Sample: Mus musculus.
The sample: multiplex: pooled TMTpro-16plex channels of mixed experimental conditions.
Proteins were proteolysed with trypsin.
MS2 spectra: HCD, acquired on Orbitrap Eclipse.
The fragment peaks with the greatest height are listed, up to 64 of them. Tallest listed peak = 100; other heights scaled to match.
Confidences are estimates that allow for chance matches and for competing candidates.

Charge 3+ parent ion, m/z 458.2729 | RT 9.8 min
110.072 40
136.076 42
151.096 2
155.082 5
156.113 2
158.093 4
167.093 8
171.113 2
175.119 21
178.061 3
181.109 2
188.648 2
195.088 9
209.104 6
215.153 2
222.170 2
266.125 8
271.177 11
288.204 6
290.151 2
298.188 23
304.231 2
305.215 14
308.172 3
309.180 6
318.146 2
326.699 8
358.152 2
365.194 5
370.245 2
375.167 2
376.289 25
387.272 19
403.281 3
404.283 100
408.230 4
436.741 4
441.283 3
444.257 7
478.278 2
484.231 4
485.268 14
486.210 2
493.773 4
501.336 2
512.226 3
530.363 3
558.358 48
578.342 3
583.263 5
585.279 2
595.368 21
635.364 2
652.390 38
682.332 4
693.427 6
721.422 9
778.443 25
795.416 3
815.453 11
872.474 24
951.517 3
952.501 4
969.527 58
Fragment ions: y1 +R 175.119 | y2 +L 288.204 | y3 +V 387.272 | y5 +HA 595.368 | y5^2 298.188 | y6 +G 652.390 | y6^2 326.699 | y7 +Y 815.453 | y7^2 408.230 | y8 +G 872.474 | y8^2 436.741 | y9 +P 969.527 | y9^2 485.268 | b1 +(tmtpro)-V 404.283 | b2 +P 501.336 | b3 +G 558.358 | b4 +Y 721.422 | b5 +G 778.443 | b7^2 +HA 493.773 | y1-17 158.093 | y2-17 271.177 | y3-17 370.245 | y4-17 441.283 | y5-17 578.342 | y6-17 635.364 | y9-17 952.501 | a1 376.289 | a3 530.363 | a4 693.427 | internal PG 155.082 | internal GH-28 167.093 | internal AV 171.113 | internal HA-28 181.109 | internal GH 195.088 | internal HA 209.104 | internal GHA 266.125 | internal HAV 308.172 | internal PGY 318.146 | internal YGH 358.152 | internal GHAV 365.194 | internal PGYG 375.167 | internal PGYGH 512.226 | internal PGYGHA 583.263 | Imm-H 110.072 | Imm-Y 136.076 | whole tag 305.215
Potential peptides:
1) (tmtpro)-VPGYGHAVLR - almost certain
Formula: C57[13C]7H102N16[15N]2O15 | Theoretical neutral mass: 1371.7948 Da | Precursor mass error: +1.5 ppm | Explained intensity: 93% | Cleavages seen: 8 of 9 | Measured neutral mass: 1371.797 Da | Order not shown by the fragments: H6-A7